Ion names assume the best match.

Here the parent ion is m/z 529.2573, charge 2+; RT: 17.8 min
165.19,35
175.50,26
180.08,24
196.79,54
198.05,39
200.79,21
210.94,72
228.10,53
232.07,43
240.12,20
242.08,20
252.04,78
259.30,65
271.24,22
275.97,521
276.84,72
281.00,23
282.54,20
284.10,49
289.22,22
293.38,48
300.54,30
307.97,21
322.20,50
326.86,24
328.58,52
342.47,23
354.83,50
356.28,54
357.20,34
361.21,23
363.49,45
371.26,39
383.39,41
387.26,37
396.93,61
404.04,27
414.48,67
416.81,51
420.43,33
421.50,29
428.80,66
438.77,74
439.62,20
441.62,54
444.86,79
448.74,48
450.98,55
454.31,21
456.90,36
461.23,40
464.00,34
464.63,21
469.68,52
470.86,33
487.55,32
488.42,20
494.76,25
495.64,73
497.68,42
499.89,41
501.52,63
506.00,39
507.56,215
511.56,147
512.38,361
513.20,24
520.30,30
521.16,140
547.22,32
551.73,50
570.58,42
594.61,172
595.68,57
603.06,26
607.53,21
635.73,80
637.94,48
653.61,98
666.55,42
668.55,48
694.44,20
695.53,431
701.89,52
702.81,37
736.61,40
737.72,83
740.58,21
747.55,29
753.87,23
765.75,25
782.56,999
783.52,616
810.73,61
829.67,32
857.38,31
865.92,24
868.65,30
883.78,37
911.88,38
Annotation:
507.56 y5
594.61 y6 +S
695.53 y7 +T
782.56 y8 +S
275.97 b2 +FQ
736.61 b8
259.30 b2-NH3
595.68 y6 isotope
783.52 y8 isotope
Assignment: FQSTSGGAFR - 95%
Modifications: none; Formula: C46H68N14O15; Precursor mass error: +1.1 ppm; Explained intensity: 42%; Cleavages seen: 5 of 9; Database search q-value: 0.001

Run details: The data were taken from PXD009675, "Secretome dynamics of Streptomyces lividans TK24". Taxon: Streptomyces lividans TK24. The sample: strain: TK24; material: culture supernatant (secretome); medium: minimal medium; time: late-log exponential phase; method: in-solution digestion. The proteins underwent trypsin digestion. Ions fragmented via CID. Expect fragment mass errors of up to 0.5 m/z.